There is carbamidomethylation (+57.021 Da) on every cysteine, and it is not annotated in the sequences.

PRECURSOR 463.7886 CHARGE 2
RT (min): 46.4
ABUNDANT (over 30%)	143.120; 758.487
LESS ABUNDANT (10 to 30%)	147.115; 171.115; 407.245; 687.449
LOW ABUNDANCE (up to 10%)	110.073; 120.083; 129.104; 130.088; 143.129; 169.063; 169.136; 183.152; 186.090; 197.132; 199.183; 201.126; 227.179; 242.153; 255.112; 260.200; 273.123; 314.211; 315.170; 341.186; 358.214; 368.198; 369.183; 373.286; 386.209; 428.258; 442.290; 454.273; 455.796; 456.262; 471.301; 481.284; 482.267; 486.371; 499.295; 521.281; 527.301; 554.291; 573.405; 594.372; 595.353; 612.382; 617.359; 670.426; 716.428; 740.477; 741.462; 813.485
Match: LPVDEIIK - confident, 99%
PTMs: none; Monoisotopic mass: 925.5484 Da; Mass error: +15.3 ppm; Explained intensity: 16%; Backbone bonds with an ion: 6 of 7; Order taken from the database: D4-E5
Fragment ions: {"y1-H2O": 129.104, "y1-NH3": 130.088, "y1": 147.115, "a2": 183.152, "y2": 260.200, "y3": 373.286, "y7^2+": 407.245, "b5": 554.291, "y5": 617.359, "y6": 716.428, "y7": 813.485}

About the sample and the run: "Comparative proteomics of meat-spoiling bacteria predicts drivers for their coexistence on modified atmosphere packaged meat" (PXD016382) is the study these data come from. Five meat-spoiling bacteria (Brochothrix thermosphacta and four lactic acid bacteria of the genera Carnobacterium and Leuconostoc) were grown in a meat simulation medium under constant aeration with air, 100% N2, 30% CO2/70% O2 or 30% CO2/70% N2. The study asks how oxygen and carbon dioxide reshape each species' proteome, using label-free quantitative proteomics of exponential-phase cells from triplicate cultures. Recorded for this sample: material: bacterial cells; medium: meat simulation medium; time: exponential growth phase. Protein cleavage by trypsin. Acquired on Q Exactive HF-X with HCD.